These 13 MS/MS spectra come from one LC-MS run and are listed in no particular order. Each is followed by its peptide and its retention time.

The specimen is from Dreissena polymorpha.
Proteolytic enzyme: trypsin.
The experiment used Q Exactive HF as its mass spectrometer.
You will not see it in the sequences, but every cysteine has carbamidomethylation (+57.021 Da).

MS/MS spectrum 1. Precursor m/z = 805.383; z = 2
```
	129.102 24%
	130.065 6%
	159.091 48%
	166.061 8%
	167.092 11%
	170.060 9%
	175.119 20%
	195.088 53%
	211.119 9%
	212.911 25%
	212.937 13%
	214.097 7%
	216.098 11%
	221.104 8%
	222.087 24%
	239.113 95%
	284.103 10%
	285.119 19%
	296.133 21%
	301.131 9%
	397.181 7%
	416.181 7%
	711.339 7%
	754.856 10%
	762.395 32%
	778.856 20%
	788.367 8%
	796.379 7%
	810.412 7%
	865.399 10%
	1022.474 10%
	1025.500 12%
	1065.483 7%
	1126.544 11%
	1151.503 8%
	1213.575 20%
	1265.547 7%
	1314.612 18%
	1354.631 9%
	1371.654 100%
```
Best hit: THGTSTNTVNSFTSR
Posterior probability: 0.99
Peak identities: 167.09 = int(HG-28); 175.12 = y1; 195.09 = int(HG); 211.12 = a2; 216.10 = int(TN); 221.10 = b2-18; 239.11 = b2; 296.13 = b3; 397.18 = b4; 711.34 = y6; 754.86 = y14^2+; 796.38 = prec-18^2+; 810.41 = y7; 1025.50 = y9; 1126.54 = y10; 1213.58 = y11; 1314.61 = y12; 1354.63 = y13-17; 1371.65 = y13
RT: 24.4 min

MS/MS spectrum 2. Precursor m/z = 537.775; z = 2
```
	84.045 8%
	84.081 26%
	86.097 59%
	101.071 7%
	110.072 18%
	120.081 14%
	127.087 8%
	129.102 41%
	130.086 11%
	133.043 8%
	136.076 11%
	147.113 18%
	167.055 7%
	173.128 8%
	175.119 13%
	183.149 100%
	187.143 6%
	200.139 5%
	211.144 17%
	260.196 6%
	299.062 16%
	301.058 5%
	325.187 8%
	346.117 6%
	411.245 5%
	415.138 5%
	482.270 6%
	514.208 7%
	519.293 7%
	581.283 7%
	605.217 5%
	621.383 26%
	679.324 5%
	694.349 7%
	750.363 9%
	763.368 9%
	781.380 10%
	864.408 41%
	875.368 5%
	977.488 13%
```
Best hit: PINACCVLK
Posterior probability: 0.99
Peak identities: 84.08 = Imm-K-17; 86.10 = Imm-L/I; 129.10 = y1-18; 130.09 = y1-17; 133.04 = Imm-C(cam); 147.11 = y1; 183.15 = a2; 211.14 = b2; 260.20 = y2; 325.19 = b3; 346.12 = int(NAC); 519.29 = y4; 679.32 = y5; 750.36 = y6; 864.41 = y7; 977.49 = y8
RT: 41.6 min

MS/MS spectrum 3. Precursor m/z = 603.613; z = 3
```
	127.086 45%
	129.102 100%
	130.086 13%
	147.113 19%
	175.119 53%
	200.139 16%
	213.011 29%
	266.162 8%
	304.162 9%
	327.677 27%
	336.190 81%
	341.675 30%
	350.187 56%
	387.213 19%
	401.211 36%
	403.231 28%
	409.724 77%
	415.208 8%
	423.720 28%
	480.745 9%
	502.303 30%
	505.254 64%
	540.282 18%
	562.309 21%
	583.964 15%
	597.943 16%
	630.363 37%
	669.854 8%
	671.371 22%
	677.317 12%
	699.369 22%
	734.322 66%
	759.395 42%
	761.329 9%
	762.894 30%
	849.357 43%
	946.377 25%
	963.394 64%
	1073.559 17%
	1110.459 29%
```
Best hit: RKYNHFNDGGDCGLR
Posterior probability: 0.99
Peak identities: 175.12 = y1; 341.68 = b5-17^2+; 350.19 = b5^2+; 415.21 = b6-17^2+; 423.72 = b6^2+; 480.75 = b7^2+; 505.25 = y4; 562.31 = b4; 597.94 = prec-17^3+; 671.37 = a5; 699.37 = b5; 734.32 = y7; 761.33 = b13^2+; 849.36 = y8; 946.38 = y9-17; 963.39 = y9; 1110.46 = y10
RT: 18.8 min

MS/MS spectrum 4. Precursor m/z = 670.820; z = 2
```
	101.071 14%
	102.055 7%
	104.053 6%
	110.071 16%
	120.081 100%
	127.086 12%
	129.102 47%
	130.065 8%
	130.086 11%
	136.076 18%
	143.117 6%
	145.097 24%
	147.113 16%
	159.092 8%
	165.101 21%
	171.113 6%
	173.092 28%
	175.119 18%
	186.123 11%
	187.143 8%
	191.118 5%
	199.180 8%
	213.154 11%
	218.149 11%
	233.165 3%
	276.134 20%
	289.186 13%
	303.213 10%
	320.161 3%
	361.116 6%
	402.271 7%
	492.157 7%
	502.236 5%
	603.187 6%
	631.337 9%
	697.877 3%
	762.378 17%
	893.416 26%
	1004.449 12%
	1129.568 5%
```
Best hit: TAFQMMNDIAAK
Posterior probability: 0.99
Peak identities: 101.07 = Imm-Q; 104.05 = Imm-M; 120.08 = Imm-F; 129.10 = y1-18; 130.09 = y1-17; 145.10 = a2; 147.11 = y1; 173.09 = b2; 218.15 = y2; 276.13 = int(FQ); 289.19 = y3; 320.16 = b3; 361.12 = int(MND); 402.27 = y4; 492.16 = int(MMND); 502.24 = y9-18^2+; 631.34 = y6; 762.38 = y7; 893.42 = y8; 1004.45 = y9-17
RT: 61.1 min

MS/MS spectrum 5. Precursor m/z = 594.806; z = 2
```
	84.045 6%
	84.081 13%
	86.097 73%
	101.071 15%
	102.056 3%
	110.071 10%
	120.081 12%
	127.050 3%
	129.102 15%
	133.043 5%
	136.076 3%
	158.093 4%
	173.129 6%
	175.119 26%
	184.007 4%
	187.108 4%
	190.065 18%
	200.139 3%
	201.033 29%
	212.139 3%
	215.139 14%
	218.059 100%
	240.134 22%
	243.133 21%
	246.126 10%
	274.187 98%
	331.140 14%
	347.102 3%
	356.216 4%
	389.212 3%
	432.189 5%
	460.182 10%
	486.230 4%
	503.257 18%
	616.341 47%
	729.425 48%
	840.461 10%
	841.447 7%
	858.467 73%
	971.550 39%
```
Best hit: GCIEILNDVR
Posterior probability: 0.99
Peak identities: 84.05 = Imm-E-18; 86.10 = Imm-L/I; 102.06 = Imm-E; 133.04 = Imm-C(cam); 158.09 = y1-17; 175.12 = y1; 190.07 = a2; 215.14 = int(IE-28); 218.06 = b2; 243.13 = int(IE); 274.19 = y2; 331.14 = b3; 356.22 = int(IEI); 389.21 = y3; 432.19 = a4; 460.18 = b4; 486.23 = y4-17; 503.26 = y4; 616.34 = y5; 729.43 = y6; 840.46 = y7-18; 841.45 = y7-17; 858.47 = y7; 971.55 = y8
RT: 58.5 min

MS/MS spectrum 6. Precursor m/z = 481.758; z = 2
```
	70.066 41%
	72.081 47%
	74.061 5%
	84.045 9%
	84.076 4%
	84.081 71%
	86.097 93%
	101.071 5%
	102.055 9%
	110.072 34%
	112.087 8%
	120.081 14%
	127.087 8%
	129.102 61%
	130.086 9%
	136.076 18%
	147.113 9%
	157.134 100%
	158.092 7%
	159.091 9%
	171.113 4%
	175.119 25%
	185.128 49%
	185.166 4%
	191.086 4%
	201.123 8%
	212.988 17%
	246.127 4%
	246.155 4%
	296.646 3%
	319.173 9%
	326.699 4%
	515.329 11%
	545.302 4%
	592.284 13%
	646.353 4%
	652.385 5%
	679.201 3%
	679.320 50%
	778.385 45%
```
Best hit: AIVSCLSGR
Posterior probability: 0.99
Peak identities: 72.08 = Imm-V; 86.10 = Imm-L/I; 112.09 = Imm-R-17; 157.13 = a2; 158.09 = y1-17; 175.12 = y1; 185.13 = b2; 201.12 = int(LS); 296.65 = y5^2+; 319.17 = y3; 592.28 = y5; 679.32 = y6; 778.39 = y7
RT: 36.9 min

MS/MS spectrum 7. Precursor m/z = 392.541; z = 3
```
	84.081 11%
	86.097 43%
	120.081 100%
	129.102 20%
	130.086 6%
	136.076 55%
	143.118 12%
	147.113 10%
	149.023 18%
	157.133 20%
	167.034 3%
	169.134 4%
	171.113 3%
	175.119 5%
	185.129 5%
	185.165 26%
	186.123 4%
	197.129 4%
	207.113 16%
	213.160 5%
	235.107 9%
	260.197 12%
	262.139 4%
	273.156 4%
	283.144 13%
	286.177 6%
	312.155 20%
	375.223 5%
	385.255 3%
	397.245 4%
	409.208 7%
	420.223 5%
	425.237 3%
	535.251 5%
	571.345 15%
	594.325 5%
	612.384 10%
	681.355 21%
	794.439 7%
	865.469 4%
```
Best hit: FYALSGKFDK
Posterior probability: 0.99
Peak identities: 84.08 = Imm-K-17; 86.10 = Imm-L/I; 120.08 = Imm-F; 129.10 = y1-18; 130.09 = y1-17; 136.08 = Imm-Y; 147.11 = y1; 157.13 = int(AL-28); 185.13 = int(AL); 186.12 = int(GK); 207.11 = int(YA-28); 235.11 = int(YA); 262.14 = y2; 273.16 = int(SGK); 283.14 = a2; 409.21 = y3; 420.22 = int(SGKF); 594.33 = y5; 681.36 = y6; 794.44 = y7; 865.47 = y8
RT: 44.0 min

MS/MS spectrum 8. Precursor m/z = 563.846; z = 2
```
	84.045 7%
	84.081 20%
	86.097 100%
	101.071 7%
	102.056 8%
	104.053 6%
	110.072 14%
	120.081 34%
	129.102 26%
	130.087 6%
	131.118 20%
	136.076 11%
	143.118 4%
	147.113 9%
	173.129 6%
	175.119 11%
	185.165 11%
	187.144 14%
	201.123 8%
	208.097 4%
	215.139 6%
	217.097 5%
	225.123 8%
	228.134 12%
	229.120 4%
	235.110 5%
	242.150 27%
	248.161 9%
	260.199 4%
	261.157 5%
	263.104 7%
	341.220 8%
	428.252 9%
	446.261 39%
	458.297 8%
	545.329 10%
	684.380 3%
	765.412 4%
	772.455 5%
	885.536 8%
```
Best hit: LQLNIVPTTK
Posterior probability: 0.99
Peak identities: 84.05 = Imm-Q-17; 84.08 = Imm-K-17; 86.10 = Imm-L/I; 101.07 = Imm-Q; 129.10 = y1-18; 130.09 = y1-17; 147.11 = y1; 225.12 = b2-17; 228.13 = int(LN); 242.15 = b2; 248.16 = y2; 341.22 = int(LNI); 428.25 = y4-18; 446.26 = y4; 545.33 = y5; 772.46 = y7; 885.54 = y8
RT: 58.1 min

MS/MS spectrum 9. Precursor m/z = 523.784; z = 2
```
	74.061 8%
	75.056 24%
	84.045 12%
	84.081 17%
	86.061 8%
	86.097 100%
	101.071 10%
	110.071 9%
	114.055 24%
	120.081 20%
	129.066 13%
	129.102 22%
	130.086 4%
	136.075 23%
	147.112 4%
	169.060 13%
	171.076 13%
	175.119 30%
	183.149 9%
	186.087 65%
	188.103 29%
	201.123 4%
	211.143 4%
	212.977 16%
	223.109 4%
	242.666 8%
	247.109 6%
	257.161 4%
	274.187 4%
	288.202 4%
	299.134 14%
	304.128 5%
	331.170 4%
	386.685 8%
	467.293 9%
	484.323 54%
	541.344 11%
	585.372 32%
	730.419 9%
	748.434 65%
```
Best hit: [Acetyl]-AGQYTPIVR
Posterior probability: 0.99
Peak identities: 74.06 = Imm-T; 84.05 = Imm-Q-17; 86.06 = a1; 86.10 = Imm-L/I; 101.07 = Imm-Q; 114.06 = b1; 136.08 = Imm-Y; 171.08 = b2; 175.12 = y1; 183.15 = int(PI-28); 186.09 = int(GQ); 211.14 = int(PI); 242.67 = y4^2+; 257.16 = y2-17; 274.19 = y2; 299.13 = b3; 467.29 = y4-17; 484.32 = y4; 585.37 = y5; 730.42 = y6-18; 748.43 = y6
RT: 57.7 min

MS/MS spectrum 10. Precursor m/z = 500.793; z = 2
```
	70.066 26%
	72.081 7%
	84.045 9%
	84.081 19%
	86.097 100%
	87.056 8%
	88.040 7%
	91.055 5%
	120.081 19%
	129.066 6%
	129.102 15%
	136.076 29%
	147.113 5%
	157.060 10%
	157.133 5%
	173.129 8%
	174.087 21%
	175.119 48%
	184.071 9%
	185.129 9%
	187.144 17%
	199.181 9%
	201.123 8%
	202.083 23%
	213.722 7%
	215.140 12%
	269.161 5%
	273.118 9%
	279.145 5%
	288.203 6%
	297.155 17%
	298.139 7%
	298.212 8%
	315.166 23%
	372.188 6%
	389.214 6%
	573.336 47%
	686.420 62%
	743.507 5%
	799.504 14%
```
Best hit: NSIIALVDR
Posterior probability: 0.99
Peak identities: 72.08 = Imm-V; 86.10 = Imm-L/I; 87.06 = a1; 88.04 = Imm-D; 157.13 = int(IA-28); 173.13 = int(SI-28); 174.09 = a2; 175.12 = y1; 184.07 = b2-18; 185.13 = int(IA); 201.12 = int(SI); 202.08 = b2; 273.12 = y2-17; 297.16 = b3-18; 298.14 = b3-17; 298.21 = int(IIA); 315.17 = b3; 372.19 = y3-17; 389.21 = y3; 573.34 = y5; 686.42 = y6; 799.50 = y7
RT: 60.6 min

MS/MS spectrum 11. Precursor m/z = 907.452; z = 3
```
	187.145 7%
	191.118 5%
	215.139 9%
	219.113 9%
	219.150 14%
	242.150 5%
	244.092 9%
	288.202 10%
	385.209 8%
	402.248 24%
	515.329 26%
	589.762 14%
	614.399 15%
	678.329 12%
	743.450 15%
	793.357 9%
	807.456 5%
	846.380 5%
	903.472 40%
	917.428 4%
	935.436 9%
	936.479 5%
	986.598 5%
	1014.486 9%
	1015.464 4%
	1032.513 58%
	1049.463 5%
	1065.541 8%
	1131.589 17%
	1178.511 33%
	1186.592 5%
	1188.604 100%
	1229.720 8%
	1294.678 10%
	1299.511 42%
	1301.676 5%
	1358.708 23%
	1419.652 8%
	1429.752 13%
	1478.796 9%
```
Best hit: FVGTCLDAANELAGIGVECEVINLR
Posterior probability: 0.99
Peak identities: 219.15 = a2; 242.15 = int(LAG); 244.09 = int(NE); 288.20 = y2; 402.25 = y3; 515.33 = y4; 614.40 = y5; 678.33 = b6; 743.45 = y6; 793.36 = b7; 846.38 = b8-18; 903.47 = y7; 917.43 = b9-18; 935.44 = b9; 1014.49 = y8-18; 1032.51 = y8; 1049.46 = b10; 1131.59 = y9; 1178.51 = b11; 1188.60 = y10; 1301.68 = y11; 1358.71 = y12; 1419.65 = b14; 1429.75 = y13
RT: 83.1 min

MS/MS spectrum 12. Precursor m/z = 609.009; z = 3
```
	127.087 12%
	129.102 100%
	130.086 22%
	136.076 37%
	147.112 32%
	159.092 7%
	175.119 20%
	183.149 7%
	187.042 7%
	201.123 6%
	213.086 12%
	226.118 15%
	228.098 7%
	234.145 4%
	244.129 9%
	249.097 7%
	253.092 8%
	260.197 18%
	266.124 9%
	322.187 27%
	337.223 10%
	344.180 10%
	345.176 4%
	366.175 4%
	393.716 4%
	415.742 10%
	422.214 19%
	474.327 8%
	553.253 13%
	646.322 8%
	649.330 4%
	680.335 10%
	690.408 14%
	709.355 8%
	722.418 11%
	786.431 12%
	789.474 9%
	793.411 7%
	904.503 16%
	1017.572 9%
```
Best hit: KADLHDKLDVSETLLK
Posterior probability: 0.98
Peak identities: 129.10 = y1-18; 130.09 = y1-17; 147.11 = y1; 260.20 = y2; 344.18 = int(ETL); 366.18 = int(DLH); 474.33 = y4; 680.34 = b6; 690.41 = y6; 789.47 = y7; 904.50 = y8; 1017.57 = y9
RT: 45.2 min

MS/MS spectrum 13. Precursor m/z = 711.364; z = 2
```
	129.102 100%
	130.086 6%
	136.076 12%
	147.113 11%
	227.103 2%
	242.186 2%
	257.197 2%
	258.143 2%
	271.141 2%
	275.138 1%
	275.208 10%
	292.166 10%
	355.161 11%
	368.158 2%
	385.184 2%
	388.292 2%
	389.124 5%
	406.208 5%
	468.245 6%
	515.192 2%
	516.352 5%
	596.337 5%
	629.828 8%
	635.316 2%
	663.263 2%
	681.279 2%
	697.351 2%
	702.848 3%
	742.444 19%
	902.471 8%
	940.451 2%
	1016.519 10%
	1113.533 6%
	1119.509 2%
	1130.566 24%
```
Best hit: YKNNCPEQLKK
Posterior probability: 0.99
Peak identities: 129.10 = y1-18; 130.09 = y1-17; 136.08 = Imm-Y; 147.11 = y1; 227.10 = int(PE); 242.19 = int(LK); 257.20 = y2-18; 275.14 = b2-17; 275.21 = y2; 292.17 = b2; 355.16 = int(PEQ); 388.29 = y3; 389.12 = int(NNC); 406.21 = b3; 468.25 = int(PEQL); 515.19 = int(CPEQ); 516.35 = y4; 596.34 = int(PEQLK); 629.83 = y10^2+; 663.26 = b5-17; 702.85 = prec-17^2+; 742.44 = y6; 902.47 = y7; 1016.52 = y8; 1113.53 = y9-17; 1130.57 = y9
RT: 11.9 min